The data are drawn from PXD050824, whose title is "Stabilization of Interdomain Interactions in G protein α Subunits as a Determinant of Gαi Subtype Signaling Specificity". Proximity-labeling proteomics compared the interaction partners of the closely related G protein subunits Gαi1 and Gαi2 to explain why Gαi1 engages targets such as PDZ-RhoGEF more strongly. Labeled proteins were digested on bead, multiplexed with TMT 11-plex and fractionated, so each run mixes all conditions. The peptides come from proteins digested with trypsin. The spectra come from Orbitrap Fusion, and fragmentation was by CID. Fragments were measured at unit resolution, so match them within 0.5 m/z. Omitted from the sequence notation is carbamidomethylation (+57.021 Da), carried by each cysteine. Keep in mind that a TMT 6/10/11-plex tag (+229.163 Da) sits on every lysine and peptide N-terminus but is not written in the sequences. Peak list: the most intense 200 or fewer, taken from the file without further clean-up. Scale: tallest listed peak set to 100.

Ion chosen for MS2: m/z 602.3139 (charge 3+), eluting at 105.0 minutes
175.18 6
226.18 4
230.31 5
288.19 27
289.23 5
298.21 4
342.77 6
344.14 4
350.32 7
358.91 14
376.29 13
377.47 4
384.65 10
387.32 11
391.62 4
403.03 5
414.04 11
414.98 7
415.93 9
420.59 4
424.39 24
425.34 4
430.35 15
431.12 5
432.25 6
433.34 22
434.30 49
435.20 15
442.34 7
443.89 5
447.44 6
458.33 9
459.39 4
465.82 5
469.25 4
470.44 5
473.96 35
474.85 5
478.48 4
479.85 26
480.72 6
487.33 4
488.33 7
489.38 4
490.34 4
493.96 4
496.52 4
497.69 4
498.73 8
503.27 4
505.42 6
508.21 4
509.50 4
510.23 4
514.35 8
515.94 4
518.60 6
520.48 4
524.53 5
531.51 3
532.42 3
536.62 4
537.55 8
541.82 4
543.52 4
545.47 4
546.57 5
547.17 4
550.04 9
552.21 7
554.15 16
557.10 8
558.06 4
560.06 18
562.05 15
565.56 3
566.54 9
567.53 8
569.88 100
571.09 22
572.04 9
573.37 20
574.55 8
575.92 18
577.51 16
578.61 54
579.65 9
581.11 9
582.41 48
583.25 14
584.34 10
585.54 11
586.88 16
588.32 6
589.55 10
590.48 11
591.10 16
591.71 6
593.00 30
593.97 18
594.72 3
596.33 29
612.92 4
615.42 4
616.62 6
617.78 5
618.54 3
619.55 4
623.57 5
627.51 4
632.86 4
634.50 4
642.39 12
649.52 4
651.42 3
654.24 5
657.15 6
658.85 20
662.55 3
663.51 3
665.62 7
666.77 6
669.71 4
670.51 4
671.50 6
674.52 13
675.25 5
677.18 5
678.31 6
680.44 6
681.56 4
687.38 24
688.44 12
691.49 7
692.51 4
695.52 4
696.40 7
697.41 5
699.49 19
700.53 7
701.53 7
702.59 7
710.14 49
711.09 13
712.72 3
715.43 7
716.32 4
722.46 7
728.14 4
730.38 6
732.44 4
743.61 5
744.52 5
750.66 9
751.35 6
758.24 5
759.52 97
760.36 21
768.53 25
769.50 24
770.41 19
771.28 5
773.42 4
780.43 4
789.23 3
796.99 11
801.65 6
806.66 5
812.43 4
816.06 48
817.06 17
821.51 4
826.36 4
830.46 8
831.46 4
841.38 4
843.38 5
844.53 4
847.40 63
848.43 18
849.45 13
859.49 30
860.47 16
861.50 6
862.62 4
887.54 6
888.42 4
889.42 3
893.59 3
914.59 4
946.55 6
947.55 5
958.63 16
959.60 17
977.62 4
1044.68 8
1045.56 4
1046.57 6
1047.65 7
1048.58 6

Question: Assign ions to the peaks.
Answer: 175.18 y1 +R, 288.19 y2 +I, 387.32 y3 +V, 458.33 y4 +A, 573.37 y5 +D, 687.38 y6 +N, 847.40 y7 +C, 946.55 y8 +V, 473.96 y8^2, 582.41 y10^2 +GC, 442.34 b2 +IV, 642.39 b4 +EA, 699.49 b5 +G, 859.49 b6 +C, 479.85 b7^2 +V, 560.06 b8^2 +C, 674.52 b10^2 +ND, 710.14 b11^2 +A, 759.52 b12^2 +V, 816.06 b13^2 +I, 424.39 y7^2 or b2-H2O, 596.33 precursor-H2O^3, 459.39 y4 M+1, 574.55 y5 M+1, 688.44 y6 M+1, 700.53 b5 M+1, 848.43 y7 M+1, 860.47 b6 M+1

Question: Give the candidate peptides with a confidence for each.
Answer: {"IVEAGCVCNDAVIR": 0.99}